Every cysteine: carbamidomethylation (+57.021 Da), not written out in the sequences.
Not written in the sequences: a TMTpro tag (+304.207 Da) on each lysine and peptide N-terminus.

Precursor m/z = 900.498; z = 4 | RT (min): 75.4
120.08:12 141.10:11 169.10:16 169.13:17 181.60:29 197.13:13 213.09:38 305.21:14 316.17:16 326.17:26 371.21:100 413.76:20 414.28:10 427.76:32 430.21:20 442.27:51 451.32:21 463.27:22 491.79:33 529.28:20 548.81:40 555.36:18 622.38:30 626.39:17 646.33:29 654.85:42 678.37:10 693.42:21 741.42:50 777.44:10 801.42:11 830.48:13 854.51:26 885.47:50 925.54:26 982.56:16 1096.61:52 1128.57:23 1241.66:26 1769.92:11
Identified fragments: 451.32 (y1 +K), 622.38 (y3 +GN), 693.42 (y4 +A), 830.48 (y5 +H), 1128.57 (y9), 1241.66 (y10 +I), 801.42 (y13^2+ +FNV), 1769.92 (y15 +PA), 885.47 (y15^2+), 442.27 (b1 +H), 555.36 (b2 +I), 626.39 (b3 +A), 741.42 (b4 +D), 371.21 (b4^2+), 854.51 (b5 +L), 427.76 (b5^2+), 925.54 (b6 +A), 463.27 (b6^2+), 982.56 (b7 +G), 491.79 (b7^2+), 1096.61 (b8 +N), 548.81 (b8^2+), 654.85 (b10^2+ +PD), 646.33 (b10-NH3^2+), 414.28 (a1), 141.10 (PA-CO internal), 169.10 (PA internal), 169.13 (PV-CO internal), 197.13 (PV internal), 213.09 (PD internal), 316.17 (PAF internal), 326.17 (PDL internal), 430.21 (PAFN internal), 529.28 (PAFNV internal), 120.08 (imm F), 305.21 (tag ion)
Candidate: HIADLAGNPDLVLPVPAFNVIN[Ammonia-loss]GGSHAGNK - 70%
Neutral mass: 3597.963 Da

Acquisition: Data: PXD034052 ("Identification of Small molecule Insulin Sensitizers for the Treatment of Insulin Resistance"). The sample material stems from Mus musculus. Recorded for this sample: multiplex: pooled TMTpro-16plex channels of mixed experimental conditions. Protein cleavage by trypsin. Instrument used: Orbitrap Eclipse. Fragmentation used: HCD.